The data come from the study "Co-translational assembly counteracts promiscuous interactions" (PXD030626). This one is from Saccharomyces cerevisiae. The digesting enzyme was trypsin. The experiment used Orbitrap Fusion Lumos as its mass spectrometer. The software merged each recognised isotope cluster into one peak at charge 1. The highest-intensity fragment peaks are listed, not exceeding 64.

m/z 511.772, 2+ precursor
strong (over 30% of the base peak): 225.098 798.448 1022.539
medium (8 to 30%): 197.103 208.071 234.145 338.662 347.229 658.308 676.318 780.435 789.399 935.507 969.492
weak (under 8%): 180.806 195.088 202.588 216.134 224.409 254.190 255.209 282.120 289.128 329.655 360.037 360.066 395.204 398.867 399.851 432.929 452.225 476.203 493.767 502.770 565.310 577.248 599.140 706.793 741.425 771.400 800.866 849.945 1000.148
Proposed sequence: SHGGHTVISK (prob. 99%)
Explained intensity: 80%
Source protein: Acetyl-CoA carboxylase (ACC1, Q00955)
Assignments: [(1022.539, "p"), (798.448, "y8"), (225.098, "b2"), (234.145, "y2"), (935.507, "y9"), (676.318, "b7"), (789.399, "b8"), (347.229, "y3"), (338.662, "b7(2+)"), (197.103, "a2"), (658.308, "b7-18"), (780.435, "y8-18"), (282.120, "b3"), (216.134, "y2-18"), (577.248, "b6"), (289.128, "b6(2+)"), (476.203, "b5"), (741.425, "y7"), (502.770, "p-18(2+)"), (329.655, "b7-18(2+)"), (195.088, "internal-HG"), (395.204, "b8(2+)")]